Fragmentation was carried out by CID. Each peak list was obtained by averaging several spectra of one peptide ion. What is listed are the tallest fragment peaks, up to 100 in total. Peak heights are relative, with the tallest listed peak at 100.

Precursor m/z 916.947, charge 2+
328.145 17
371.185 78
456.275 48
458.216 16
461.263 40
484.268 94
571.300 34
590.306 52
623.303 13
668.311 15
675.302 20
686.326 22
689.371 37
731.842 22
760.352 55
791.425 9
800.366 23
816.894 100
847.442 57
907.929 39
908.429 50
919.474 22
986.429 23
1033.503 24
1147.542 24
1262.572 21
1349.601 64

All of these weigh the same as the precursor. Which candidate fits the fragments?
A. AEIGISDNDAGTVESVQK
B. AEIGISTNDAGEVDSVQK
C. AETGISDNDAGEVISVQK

A (AEIGISDNDAGTVESVQK). Match counts for b and y ions: 18 for A, 10 for B and 2 for C.

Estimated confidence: 99%
Marked peaks: b4 (371.185); a5 (456.275); y4 (461.263); b5 (484.268); b6 (571.300); y5 (590.306); b7-18 (668.311); y13(2+) (675.302); b7 (686.326); y6 (689.371); y14(2+) (731.842); y15(2+) (760.352); b8 (800.366); y16(2+) (816.894); y8 (847.442); precursor-18(2+) (907.929); precursor-17(2+) (908.429); b10 (986.429); y10 (1033.503); y11 (1147.542); y12 (1262.572); y13 (1349.601)